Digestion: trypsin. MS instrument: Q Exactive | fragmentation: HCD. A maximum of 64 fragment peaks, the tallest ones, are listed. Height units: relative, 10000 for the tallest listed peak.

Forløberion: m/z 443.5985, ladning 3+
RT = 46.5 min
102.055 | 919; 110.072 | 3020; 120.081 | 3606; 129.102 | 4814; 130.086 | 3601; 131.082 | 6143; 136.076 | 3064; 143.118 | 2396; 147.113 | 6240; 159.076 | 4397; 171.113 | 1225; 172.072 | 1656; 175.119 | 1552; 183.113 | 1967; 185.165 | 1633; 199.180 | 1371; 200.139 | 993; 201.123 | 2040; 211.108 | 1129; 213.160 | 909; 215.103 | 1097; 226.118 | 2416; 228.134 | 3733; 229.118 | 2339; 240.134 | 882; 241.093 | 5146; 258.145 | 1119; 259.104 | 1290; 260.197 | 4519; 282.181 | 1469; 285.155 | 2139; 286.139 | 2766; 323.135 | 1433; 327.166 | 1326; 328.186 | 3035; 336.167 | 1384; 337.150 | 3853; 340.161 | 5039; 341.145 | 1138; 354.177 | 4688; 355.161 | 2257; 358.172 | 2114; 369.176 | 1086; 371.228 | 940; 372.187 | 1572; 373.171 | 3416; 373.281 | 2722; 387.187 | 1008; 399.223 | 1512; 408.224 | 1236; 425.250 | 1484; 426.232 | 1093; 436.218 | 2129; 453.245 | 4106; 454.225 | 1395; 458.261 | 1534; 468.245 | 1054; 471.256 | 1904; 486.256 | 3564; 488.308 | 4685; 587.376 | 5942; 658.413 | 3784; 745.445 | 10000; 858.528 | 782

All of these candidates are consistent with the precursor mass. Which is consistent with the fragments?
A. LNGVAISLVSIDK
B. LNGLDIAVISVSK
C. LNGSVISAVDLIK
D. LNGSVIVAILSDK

C, which is LNGSVISAVDLIK. Matched b and y fragment ions: 3 for A, 3 for B, 12 for C and 7 for D.

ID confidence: high
Labelled peaks: y1-H2O = 129.102 | y1-NH3 = 130.086 | int(SA-CO) = 131.082 | int(AV-CO) = 143.118 | y1 = 147.113 | int(SA) = 159.076 | int(AV) = 171.113 | int(NG) = 172.072 | int(IS-H2O) = 183.113 | int(VI-CO) = 185.165 | a2 = 200.139 | int(IS) = 201.123 | b2-NH3 = 211.108 | int(VI) = 213.160 | int(VD) = 215.103 | b2 = 228.134 | int(DL) = 229.118 | int(SAV-H2O) = 240.134 | int(NGS-H2O) = 241.093 | int(SAV) = 258.145 | int(NGS) = 259.104 | y2 = 260.197 | b3 = 285.155 | int(AVD) = 286.139 | int(VDL) = 328.186 | b4-H2O = 354.177 | b4-NH3 = 355.161 | int(NGSV) = 358.172 | int(VISA) = 371.228 | b4 = 372.187 | int(SAVD) = 373.171 | y3 = 373.281 | int(AVDL) = 399.223 | b5-H2O = 453.245 | b5-NH3 = 454.225 | b5 = 471.256 | y4 = 488.308 | y5 = 587.376 | y6 = 658.413 | y7 = 745.445 | y8 = 858.528